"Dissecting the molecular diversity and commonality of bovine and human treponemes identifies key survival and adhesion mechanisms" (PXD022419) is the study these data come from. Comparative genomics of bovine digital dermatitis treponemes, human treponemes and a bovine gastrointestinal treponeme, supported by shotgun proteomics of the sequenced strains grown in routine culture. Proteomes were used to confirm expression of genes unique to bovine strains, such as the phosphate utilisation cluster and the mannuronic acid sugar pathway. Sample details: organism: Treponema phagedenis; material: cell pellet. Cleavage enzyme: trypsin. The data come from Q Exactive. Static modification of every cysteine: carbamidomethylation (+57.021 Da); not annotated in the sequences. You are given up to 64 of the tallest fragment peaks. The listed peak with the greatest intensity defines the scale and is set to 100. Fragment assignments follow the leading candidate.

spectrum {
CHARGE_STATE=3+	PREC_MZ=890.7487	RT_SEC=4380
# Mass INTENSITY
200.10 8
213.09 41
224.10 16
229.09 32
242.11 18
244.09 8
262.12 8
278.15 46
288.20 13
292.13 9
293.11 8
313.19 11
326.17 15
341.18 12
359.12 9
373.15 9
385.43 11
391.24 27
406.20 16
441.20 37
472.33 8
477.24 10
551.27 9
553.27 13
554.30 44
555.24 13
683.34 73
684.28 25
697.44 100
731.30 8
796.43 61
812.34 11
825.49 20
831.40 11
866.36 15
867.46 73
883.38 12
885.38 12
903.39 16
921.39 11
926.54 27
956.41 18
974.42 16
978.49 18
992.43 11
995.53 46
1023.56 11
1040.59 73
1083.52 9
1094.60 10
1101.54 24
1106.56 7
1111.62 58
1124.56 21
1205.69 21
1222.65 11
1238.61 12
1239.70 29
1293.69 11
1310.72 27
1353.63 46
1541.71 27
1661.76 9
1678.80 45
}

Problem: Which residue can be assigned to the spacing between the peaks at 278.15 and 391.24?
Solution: Gap of 113.09 observed, consistent with residue mass 113.08 for leucine or isoleucine (L/I).

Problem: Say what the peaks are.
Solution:
200.10 internal QA
213.09 internal PD
242.11 b3-18
244.09 internal NE
262.12 internal GGF
278.15 y2
293.11 internal EY
313.19 internal QAL
326.17 internal PDL
341.18 b4-18
359.12 internal DNE
391.24 y3
406.20 internal LEY
441.20 internal PDLD
477.24 internal ALEY
554.30 y4
555.24 internal PDLDN
683.34 y5
684.28 internal PDLDNE
796.43 y6
831.40 y14-17^2
867.46 y7
903.39 b10-18
921.39 b10
974.42 b11-18
978.49 y8-17
992.43 b11
995.53 y8
1106.56 y9-18
1124.56 y9
1238.61 y10
1353.63 y11
1661.76 y14-17
1678.80 y14

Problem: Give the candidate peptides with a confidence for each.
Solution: ATSVGDEGGFAPDLDNEQALEYIMK (near certain)